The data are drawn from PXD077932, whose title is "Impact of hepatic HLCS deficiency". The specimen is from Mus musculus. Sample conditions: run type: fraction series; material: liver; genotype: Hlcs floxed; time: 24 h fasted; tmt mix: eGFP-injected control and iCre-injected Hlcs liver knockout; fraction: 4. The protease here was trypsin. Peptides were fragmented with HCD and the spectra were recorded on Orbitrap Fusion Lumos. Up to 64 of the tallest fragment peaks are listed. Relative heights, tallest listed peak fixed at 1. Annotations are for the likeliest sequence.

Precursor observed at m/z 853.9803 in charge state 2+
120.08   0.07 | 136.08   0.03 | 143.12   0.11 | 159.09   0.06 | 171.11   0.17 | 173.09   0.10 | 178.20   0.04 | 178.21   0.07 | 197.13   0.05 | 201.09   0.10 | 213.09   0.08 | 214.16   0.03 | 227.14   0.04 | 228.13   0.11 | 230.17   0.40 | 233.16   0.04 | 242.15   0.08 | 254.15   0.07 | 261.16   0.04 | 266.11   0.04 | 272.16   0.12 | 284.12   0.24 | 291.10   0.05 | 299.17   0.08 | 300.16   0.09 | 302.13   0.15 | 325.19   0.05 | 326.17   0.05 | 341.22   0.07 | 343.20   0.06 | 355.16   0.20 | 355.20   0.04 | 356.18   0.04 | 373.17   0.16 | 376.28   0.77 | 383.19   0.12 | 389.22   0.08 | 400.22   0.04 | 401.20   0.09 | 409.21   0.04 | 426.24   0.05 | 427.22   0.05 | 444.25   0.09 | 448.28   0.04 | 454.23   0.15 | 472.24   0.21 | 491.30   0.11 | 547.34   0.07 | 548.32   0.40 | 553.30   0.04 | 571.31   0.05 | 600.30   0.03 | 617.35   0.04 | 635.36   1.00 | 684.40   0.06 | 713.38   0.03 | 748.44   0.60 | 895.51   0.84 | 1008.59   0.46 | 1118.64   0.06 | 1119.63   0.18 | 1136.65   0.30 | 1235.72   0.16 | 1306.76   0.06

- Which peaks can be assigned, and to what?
  y1: 376.28
y2: 491.30
y3: 548.32
y4: 635.36
y5: 748.44
y6: 895.51
y7: 1008.59
y8: 1136.65
y9: 1235.72
y10: 1306.76
b2: 171.11
b3: 300.16
b4: 401.20
b5: 472.24
b6: 571.31
y4-H2O: 617.35
y8-H2O: 1118.64
y8-NH3: 1119.63
b4-H2O: 383.19
b5-H2O: 454.23
b6-H2O: 553.30
a2: 143.12
a3: 272.16
a5: 444.25
int(TA): 173.09
int(AE): 201.09
int(QL-CO): 214.16
int(VQ): 228.13
int(LF-CO): 233.16
int(QL): 242.15
int(LF): 261.16
int(AET-H2O): 284.12
int(AVQ): 299.17
int(AET): 302.13
int(VQL): 341.22
int(AETA): 373.17
int(QLF): 389.22
int(TAVQ): 400.22
immonium F: 120.08
cleaved tag: 230.17

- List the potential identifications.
  VAETAVQLFISGDK[TMT6plex]
Match confidence: very high

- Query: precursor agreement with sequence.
  Expected m/z 853.9799; deviation +0.4 ppm.

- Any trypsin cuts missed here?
  No missed cleavages.